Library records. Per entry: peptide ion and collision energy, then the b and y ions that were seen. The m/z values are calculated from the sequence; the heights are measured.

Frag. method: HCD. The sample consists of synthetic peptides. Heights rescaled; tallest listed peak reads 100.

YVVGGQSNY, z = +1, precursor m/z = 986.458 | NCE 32
182.081	4	y(1)
263.139	100	b(2)
296.124	19	y(2)
362.207	20	b(3)
383.156	18	y(3)
419.229	9	b(4)
476.250	8	b(5)
511.215	5	y(4)
568.236	2	y(5)
604.309	8	b(6)
625.258	5	y(6)
691.341	5	b(7)
724.326	8	y(7)
805.384	2	b(8)

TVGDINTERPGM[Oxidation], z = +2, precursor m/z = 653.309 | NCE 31
201.123	61	b(2)
258.145	15	b(3)
320.127	29	y(3)
373.172	21	b(4)
476.229	12	y(4)
602.785	10	y(11)++
605.271	16	y(5)
706.319	27	y(6)
820.362	71	y(7)
933.446	26	y(8)
986.490	14	b(9)
1048.473	10	y(9)
1105.494	100	y(10)

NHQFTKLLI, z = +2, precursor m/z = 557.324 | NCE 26
132.102	9	y(1)
245.186	30	y(2)
252.109	58	b(2)
358.270	2	y(3)
378.693	4	b(6)++
380.168	17	b(3)
435.235	52	b(7)++
486.365	5	y(4)
491.777	100	b(8)++
500.303	23	y(8)++
527.236	11	b(4)
587.413	5	y(5)
628.284	14	b(5)
734.481	14	y(6)
756.379	18	b(6)
862.540	25	y(7)
869.463	29	b(7)
982.547	8	b(8)

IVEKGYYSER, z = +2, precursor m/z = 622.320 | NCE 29
175.119	9	y(1)
213.160	44	b(2)
304.162	1	y(2)
342.202	12	b(3)
391.194	7	y(3)
451.722	36	y(7)++
470.297	3	b(4)
516.243	50	y(8)++
527.319	4	b(5)
554.257	14	y(4)
565.777	52	y(9)++
690.382	3	b(6)
717.320	14	y(5)
774.342	100	y(6)
853.445	2	b(7)
902.437	35	y(7)
1031.479	67	y(8)
1069.520	2	b(9)
1130.548	6	y(9)

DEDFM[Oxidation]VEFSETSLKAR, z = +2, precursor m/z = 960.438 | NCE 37
175.119	14	y(1)
245.077	49	b(2)
360.104	86	b(3)
374.251	10	y(3)
574.367	11	y(5)
654.208	9	b(5)
675.415	29	y(6)
804.457	25	y(7)
891.489	55	y(8)
1038.558	100	y(9)
1167.600	94	y(10)
1266.669	60	y(11)

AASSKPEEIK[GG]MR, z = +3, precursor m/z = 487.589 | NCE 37
143.081	13	b(2)
175.119	15	y(1)
306.159	8	y(2)
331.194	2	y(4)++
508.763	12	y(7)++
548.297	16	y(3)
572.811	7	y(8)++
659.843	3	y(10)++
661.381	14	y(4)
695.361	2	y(11)++
790.424	12	y(5)
800.378	3	b(8)
919.467	15	y(6)
1016.519	100	y(7)

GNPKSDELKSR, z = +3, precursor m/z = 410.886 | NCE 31
172.072	22	b(2)
175.119	5	y(1)
195.627	3	y(3)++
252.169	23	y(4)++
262.151	22	y(2)
269.124	2	b(3)
316.690	6	y(5)++
374.203	3	y(6)++
390.246	34	y(3)
417.719	29	y(7)++
481.767	42	y(8)++
503.330	11	y(4)
530.293	100	y(9)++
599.278	2	b(6)
632.373	10	y(5)
728.321	5	b(7)
747.400	6	y(6)
834.432	45	y(7)
962.527	7	y(8)

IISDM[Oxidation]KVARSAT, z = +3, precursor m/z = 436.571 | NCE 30
120.066	14	y(1)
227.175	14	b(2)
278.135	1	y(3)
366.722	6	y(7)++
429.234	1	b(4)
434.236	8	y(4)
440.239	45	y(8)++
497.753	12	y(9)++
505.273	43	y(5)
541.269	100	y(10)++
597.811	50	y(11)++
604.341	47	y(6)
732.436	19	y(7)
879.472	2	y(8)
994.499	1	y(9)
1081.531	1	y(10)

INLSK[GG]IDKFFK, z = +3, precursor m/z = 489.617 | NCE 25
147.113	3	y(1)
228.134	17	b(2)
294.181	3	y(2)
341.218	1	b(3)
441.250	2	y(3)
520.300	4	y(7)++
563.816	23	y(8)++
569.345	4	y(4)
620.358	67	y(9)++
660.869	1	b(10)++
677.380	100	y(10)++
684.372	4	y(5)
797.456	3	y(6)
1126.625	2	y(8)